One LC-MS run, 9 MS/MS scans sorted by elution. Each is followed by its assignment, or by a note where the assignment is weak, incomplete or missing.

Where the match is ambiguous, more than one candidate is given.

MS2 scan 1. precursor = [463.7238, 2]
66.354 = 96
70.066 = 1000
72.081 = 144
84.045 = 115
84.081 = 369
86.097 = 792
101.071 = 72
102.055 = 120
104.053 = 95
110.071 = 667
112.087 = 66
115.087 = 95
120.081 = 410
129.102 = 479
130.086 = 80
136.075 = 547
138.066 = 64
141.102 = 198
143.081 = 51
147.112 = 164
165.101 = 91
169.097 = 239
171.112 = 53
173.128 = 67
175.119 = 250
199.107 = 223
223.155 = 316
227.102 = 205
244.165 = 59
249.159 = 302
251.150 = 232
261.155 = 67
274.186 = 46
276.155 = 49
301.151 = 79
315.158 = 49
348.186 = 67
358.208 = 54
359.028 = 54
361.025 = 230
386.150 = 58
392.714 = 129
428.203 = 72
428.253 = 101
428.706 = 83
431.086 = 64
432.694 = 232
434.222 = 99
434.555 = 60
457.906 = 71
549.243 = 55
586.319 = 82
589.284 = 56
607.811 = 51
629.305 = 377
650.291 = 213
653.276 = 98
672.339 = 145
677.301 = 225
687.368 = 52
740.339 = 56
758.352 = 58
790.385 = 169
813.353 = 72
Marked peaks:
70.07,immonium P
129.10,y_1-H2O
629.31,y_5
84.08,immonium K-NH3
169.10,b_2
141.10,a_2
147.11,y_1
102.06,immonium E
84.05,immonium E-H2O
130.09,y_1-NH3
428.20,y_7++
244.17,y_2
386.15,int. PC[+71.0371]N
758.35,y_6
740.34,y_6-H2O
358.21,y_3
315.16,y_5++
Rank 1: APEPC[+71.0371]NPK (75%)

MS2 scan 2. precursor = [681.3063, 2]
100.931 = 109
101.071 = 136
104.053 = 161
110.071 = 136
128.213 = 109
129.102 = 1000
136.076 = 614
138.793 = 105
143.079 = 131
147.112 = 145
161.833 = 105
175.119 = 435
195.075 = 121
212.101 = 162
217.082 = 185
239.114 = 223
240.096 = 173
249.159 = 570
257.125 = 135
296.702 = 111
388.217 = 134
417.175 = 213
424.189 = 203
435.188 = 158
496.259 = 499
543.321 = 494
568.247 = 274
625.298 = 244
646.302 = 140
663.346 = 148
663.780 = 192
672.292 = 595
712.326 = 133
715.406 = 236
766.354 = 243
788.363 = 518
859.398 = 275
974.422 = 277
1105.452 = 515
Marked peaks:
136.08,immonium Y
672.29,precursor-H2O++
788.36,y_6
1105.45,y_9
496.26,y_4
175.12,y_1
974.42,y_8
859.40,y_7
625.30,y_5
239.11,b_2-H2O
217.08,int. ES
240.10,b_2-NH3
104.05,immonium M
110.07,immonium H
101.07,a_1
257.13,b_2
Rank 1: QQMDAYESPHR (90%)
PTMs: none
Precursor mass error: +11.0 ppm
Cleavages seen: 7 of 10

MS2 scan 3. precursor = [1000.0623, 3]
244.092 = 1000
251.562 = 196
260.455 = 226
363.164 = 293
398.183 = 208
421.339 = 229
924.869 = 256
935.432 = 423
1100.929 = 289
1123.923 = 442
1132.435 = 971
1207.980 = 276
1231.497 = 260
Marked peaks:
244.09,b_3
1132.44,y_20++
1123.92,y_20-NH3++
363.16,int. FQS
Rank 1: AGDFQSQWDDDAHEDESSSASDVM[+15.9949]SHK selected as M+1 (30%); AGDFQSQW[+15.9949]DDDAHEDESSSASDVMSHK selected as M+1 (25%)
The fragments leave the site open.

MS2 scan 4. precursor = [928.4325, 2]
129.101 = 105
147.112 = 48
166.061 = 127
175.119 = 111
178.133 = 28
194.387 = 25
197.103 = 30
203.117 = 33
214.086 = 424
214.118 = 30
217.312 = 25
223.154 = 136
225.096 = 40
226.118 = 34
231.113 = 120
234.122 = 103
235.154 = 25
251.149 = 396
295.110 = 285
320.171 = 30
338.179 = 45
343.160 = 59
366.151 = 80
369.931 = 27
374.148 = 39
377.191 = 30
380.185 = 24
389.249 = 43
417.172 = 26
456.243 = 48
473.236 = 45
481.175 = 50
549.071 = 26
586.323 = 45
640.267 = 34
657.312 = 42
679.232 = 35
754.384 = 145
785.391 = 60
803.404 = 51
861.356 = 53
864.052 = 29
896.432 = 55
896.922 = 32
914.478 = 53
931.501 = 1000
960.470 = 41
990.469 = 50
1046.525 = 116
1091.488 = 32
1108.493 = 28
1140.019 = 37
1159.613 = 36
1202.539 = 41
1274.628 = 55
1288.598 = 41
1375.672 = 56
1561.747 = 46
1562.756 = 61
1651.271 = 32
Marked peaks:
931.50,y_8
295.11,b_2
231.11,b_2-CH4SO
1046.53,y_9
129.10,y_1-H2O
366.15,b_3
1562.76,y_14 M+1
1375.67,y_12
1274.63,y_11
896.43,precursor-CH4SO++
914.48,y_8-NH3
861.36,b_8-CH4SO
481.18,b_4
147.11,y_1
1561.75,y_14
389.25,y_3
1159.61,y_10
679.23,b_6-H2O
417.17,b_4-CH4SO
Rank 1: FM[+15.9949]ADTDLDPGC[+71.0371]TLNKK (70%)

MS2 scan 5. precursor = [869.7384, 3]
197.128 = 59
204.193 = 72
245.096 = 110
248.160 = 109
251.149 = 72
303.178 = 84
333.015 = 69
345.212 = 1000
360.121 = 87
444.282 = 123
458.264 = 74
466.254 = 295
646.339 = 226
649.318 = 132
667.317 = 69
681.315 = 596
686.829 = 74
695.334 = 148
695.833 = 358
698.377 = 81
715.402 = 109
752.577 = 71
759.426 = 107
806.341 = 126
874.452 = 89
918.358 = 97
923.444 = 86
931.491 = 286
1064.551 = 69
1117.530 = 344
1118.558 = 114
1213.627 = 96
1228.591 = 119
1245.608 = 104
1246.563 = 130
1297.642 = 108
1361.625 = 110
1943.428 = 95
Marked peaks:
345.21,y_3
681.32,y_12++
1117.53,b_11
646.34,y_6
649.32,y_12-CH4SO++
1246.56,b_12
444.28,y_4
1228.59,b_12-H2O
1361.63,y_12
245.10,int. PM[+15.9949]
715.40,b_7
248.16,y_2
759.43,y_7
874.45,y_8
360.12,int. PM[+15.9949]D
698.38,b_7-NH3
458.26,b_4
197.13,int. VP
Rank 1: SKLESGLTN[+0.9840]GEEPM[+15.9949]DQDLSDVPTK (80%)

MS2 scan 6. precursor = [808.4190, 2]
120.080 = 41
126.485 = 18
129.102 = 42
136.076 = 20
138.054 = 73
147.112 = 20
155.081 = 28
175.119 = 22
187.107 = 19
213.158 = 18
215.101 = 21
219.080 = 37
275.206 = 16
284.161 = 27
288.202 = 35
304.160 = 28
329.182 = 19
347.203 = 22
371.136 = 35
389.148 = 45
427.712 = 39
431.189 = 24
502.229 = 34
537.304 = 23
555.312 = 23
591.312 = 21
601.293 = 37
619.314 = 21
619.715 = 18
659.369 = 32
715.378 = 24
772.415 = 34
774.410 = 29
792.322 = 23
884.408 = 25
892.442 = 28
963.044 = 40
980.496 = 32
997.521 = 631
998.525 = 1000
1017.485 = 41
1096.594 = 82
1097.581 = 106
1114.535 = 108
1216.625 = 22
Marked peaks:
997.52,y_9
1096.59,y_10
389.15,b_4-H2O
601.29,b_6-H2O
219.08,b_2
502.23,b_5-H2O
772.42,y_7
980.50,y_9-NH3
155.08,b_2-CH4SO
884.41,b_9-NH3
555.31,b_6-CH4SO
175.12,y_1
619.31,b_6
Rank 1: AM[+15.9949]STLVPQGGPVLC[+71.0371]R (35%)

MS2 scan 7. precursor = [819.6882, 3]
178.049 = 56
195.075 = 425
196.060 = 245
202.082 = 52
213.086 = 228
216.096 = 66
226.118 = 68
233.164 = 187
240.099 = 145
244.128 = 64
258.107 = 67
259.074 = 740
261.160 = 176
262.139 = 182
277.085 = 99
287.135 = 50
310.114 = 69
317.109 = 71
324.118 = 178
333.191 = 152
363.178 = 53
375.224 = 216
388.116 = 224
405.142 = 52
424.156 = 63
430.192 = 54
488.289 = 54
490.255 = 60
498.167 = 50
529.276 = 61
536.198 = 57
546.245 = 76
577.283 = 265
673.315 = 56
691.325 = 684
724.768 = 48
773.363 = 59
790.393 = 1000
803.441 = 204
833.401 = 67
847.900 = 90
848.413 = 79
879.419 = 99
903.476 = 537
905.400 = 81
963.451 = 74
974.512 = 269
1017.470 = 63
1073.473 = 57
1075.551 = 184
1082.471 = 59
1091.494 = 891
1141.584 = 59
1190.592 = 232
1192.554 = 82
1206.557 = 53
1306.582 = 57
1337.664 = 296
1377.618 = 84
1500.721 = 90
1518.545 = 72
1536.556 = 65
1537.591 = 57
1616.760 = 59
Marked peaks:
790.39,y_7
259.07,b_2-H2O
691.33,y_6
903.48,y_8
1337.66,y_12
974.51,y_9
577.28,y_5
1190.59,y_11
213.09,b_2-CH4SO
388.12,b_3-H2O
375.22,y_3
1075.55,y_10
262.14,y_2
240.10,int. EQ-H2O
277.09,b_2
847.90,y_15++
1500.72,y_13
317.11,int. NSD
310.11,int. N[+0.9840]GH
258.11,int. EQ
1536.56,b_13-H2O
244.13,y_2-H2O
424.16,int. NN[+0.9840]GH
1017.47,y_18-H2O++
529.28,y_10-H2O++
490.26,y_4
773.36,y_7-NH3
1082.47,y_19-NH3++
673.32,y_6-H2O
430.19,int. NSDL
202.08,int. NS
405.14,int. M[+15.9949]EQ
Rank 1: EM[+15.9949]EQNN[+0.9840]GHYFDTAIVNSDLDK (70%); EM[+15.9949]EQN[+0.9840]NGHYFDTAIVNSDLDK (15%)

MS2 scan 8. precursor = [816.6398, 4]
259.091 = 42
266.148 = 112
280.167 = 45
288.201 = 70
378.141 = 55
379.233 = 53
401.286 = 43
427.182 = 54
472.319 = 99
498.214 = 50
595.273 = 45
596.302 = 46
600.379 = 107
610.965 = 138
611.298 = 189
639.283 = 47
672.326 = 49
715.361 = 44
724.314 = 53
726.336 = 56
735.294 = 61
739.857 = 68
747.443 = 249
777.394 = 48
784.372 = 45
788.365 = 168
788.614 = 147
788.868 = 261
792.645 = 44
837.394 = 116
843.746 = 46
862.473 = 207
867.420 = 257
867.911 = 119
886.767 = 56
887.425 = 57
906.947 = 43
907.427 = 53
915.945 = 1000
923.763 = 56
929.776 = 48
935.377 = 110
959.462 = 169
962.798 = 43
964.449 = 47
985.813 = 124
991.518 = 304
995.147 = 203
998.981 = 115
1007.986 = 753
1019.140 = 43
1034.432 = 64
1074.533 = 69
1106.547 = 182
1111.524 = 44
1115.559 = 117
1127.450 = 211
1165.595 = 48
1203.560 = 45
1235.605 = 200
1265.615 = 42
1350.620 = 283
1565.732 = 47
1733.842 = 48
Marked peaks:
915.95,y_16++
1007.99,y_18++
991.52,y_8
1350.62,y_11
788.87,y_28++++ M+2
867.42,y_15++
747.44,y_6
862.47,y_7
1235.61,y_10
611.30,y_16+++ M+1
1106.55,y_9
959.46,y_17++
788.37,y_28++++
788.61,y_28++++ M+1
610.97,y_16+++
1115.56,y_20++
837.39,b_8-H3PO4
998.98,y_18-H2O++
266.15,int. PPA
935.38,b_8
600.38,y_5
472.32,y_4
288.20,y_2
739.86,y_12++
1034.43,b_9
735.29,b_6
886.77,y_24+++
378.14,b_3
907.43,y_16-NH3++
379.23,b_4-H3PO4
672.33,y_18+++
1733.84,y_15
929.78,y_25+++
1565.73,y_13
596.30,int. PPASKD
843.75,y_23+++
280.17,b_3-H3PO4
401.29,y_3
962.80,y_26+++
906.95,y_16-H2O++
259.09,int. EE
Rank 1: LPS[+79.9663]VEEAEVSKPSPPASKDEDEDFQAILR (95%)
PTMs: phosphorylation on S3
Precursor mass error: +0.6 ppm
Cleavages seen: 23 of 28

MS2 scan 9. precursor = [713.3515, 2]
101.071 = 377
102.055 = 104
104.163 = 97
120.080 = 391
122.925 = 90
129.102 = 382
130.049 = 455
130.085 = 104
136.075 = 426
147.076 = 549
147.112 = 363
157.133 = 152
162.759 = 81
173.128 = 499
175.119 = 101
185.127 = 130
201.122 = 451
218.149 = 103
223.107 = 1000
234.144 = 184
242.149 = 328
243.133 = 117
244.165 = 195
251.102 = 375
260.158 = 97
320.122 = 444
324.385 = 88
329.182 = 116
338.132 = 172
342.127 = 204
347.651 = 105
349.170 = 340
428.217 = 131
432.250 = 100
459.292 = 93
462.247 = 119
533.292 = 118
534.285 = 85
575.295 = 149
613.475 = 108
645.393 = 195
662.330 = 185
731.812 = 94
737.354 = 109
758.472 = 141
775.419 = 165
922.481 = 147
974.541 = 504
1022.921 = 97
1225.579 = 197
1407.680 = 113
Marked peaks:
173.13,a_2
201.12,b_2
120.08,immonium F
129.10,y_1-H2O
147.11,y_1
349.17,y_3
1225.58,y_11
662.33,y_6
234.14,y_2
775.42,y_7
922.48,y_8
462.25,y_4
533.29,y_5
102.06,immonium E
130.09,y_1-NH3
Rank 1: VTDGMFLEALN[+0.9840]SK (99%)
PTMs: deamidation on N11
Precursor mass error: +1.9 ppm
Cleavages seen: 9 of 12

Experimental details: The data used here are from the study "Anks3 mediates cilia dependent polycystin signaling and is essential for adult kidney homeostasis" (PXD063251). Biological source: Mus musculus. Conditions of this sample: strain: Pkd1 flox/flox; Pax8rtTA; TetOCre; material: primary kidney cell culture; extract: anti-Anks3 immunoprecipitate, 75 kDa gel band. Enzyme: trypsin. For these measurements the instrument was Q Exactive Plus.